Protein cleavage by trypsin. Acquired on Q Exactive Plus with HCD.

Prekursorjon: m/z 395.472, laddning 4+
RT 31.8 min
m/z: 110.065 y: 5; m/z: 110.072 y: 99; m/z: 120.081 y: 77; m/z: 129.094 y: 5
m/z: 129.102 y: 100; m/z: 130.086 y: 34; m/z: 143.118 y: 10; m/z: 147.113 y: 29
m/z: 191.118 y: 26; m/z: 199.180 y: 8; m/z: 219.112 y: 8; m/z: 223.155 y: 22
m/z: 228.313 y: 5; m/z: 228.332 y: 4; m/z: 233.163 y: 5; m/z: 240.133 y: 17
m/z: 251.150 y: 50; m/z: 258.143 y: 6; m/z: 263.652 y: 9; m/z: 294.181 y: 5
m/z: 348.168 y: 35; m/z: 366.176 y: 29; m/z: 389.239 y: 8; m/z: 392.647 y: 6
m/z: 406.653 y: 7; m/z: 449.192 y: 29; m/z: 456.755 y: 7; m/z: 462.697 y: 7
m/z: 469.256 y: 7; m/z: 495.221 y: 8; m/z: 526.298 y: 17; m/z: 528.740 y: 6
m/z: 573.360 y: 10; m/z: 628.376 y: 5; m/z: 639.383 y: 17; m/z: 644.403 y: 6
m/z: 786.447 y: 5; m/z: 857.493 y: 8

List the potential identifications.
HLDEKVAFLHLEK, probability 99%

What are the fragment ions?
147.11 is y1, 389.24 is y3, 526.30 is y4, 263.65 is y4^2, 639.38 is y5, 786.45 is y6, 857.49 is y7, 251.15 is b2, 366.18 is b3, 495.22 is b4, 129.10 is y1-H2O, 130.09 is y1-NH3, 258.14 is y2-H2O, 348.17 is b3-H2O, 223.16 is a2, 191.12 is int(AF-CO), 219.11 is int(AF), 469.26 is int(AFLH), 110.07 is imm H, 120.08 is imm F

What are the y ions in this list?
y1, y3, y4, y5, y6 and y7.

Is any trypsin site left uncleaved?
Yes: after K5 (1 in all).